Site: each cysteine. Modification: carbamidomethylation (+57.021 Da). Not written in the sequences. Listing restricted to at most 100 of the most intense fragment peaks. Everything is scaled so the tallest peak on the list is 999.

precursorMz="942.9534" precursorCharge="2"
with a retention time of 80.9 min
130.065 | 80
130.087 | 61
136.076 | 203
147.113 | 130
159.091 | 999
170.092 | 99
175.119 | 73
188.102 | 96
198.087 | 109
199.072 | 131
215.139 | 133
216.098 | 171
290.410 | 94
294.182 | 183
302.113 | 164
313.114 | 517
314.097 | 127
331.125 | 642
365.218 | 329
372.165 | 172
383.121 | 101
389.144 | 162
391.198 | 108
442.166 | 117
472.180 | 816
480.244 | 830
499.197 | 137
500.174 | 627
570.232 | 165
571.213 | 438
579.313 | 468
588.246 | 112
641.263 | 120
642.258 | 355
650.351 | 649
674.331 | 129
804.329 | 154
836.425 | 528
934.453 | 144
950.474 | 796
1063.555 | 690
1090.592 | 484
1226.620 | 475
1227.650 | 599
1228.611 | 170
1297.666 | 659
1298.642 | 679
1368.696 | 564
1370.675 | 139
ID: QSDWAAYLNWAVDAFK - near certain, 99%
Modifications: none | Molecular formula: C89H121N21O25 | Monoisotopic mass: 1883.8842 Da | Precursor mass error: +4.2 ppm | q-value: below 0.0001 | Order not fixed by the main ion series: Q1-S2
Ions assigned: 130.09 y1-17; 136.08 immonium Y; 147.11 y1; 159.09 immonium W; 188.10 a2; 198.09 b2-18; 199.07 b2-17; 216.10 b2; 294.18 y2; 302.11 internal DW; 313.11 b3-18; 314.10 b3-17; 331.13 b3; 365.22 y3; 372.17 internal NWA; 389.14 internal SDW; 391.20 internal YLN; 480.24 y4; 499.20 b4-18; 500.17 b4-17; 570.23 b5-18; 571.21 b5-17; 579.31 y5; 588.25 b5; 641.26 b6-18; 642.26 b6-17; 650.35 y6; 804.33 b7-18; 836.43 y7; 950.47 y8; 1063.56 y9; 1226.62 y10; 1297.67 y11; 1368.70 y12

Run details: The protein sample was treated with trypsin for digestion. Tandem mass spectra were obtained on Q Exactive HF by means of HCD fragmentation.